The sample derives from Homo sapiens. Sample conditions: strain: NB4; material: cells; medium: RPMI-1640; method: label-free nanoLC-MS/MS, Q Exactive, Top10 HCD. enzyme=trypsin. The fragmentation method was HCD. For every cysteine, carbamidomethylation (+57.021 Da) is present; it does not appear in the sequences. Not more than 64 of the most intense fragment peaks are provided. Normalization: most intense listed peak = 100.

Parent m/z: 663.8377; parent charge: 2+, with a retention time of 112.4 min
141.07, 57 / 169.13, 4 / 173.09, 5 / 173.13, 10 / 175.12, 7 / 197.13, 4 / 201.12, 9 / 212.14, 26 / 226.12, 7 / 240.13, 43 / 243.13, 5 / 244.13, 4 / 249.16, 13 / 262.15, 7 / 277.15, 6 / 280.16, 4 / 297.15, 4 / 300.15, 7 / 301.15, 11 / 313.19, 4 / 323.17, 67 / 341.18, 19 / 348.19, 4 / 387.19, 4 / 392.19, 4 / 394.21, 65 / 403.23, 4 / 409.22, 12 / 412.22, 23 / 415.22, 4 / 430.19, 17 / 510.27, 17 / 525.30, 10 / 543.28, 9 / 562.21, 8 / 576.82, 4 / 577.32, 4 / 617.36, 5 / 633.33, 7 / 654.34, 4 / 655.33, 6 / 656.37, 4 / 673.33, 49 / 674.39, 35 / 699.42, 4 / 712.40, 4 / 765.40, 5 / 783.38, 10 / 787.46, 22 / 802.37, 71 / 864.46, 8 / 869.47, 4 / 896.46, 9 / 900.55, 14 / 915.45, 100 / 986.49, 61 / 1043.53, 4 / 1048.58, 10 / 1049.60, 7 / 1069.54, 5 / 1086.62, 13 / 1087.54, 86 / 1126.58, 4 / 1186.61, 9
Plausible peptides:
- [Carbamyl]-PVTALEYTFSR: 99%
PTMs: carbamylation on the N-terminus
Calculated mass: 1325.6616 Da
Bonds covered: 10 of 10
Protein: Sodium/potassium-transporting ATPase subunit beta-3 (ATP1B3, P54709)
Protein positions: 87-97
Taxon: Homo sapiens
Neutral mass: 1325.661 Da
Annotation:
141.07: b1+
173.09: internal TA
173.13: internal VT-CO
175.12: y1+
201.12: internal VT
212.14: a2+
240.13: b2+
243.13: internal LE
262.15: y2+
313.19: a3+
323.17: b3-H2O+
341.18: b3+
392.19: y3-NH3+
394.21: b4-H2O+
409.22: y3+
412.22: b4+
415.22: internal TALE
510.27: y4+
525.30: b5+
654.34: b6+
673.33: y5+
802.37: y6+
915.45: y7+
986.49: y8+
1087.54: y9+
1186.61: y10+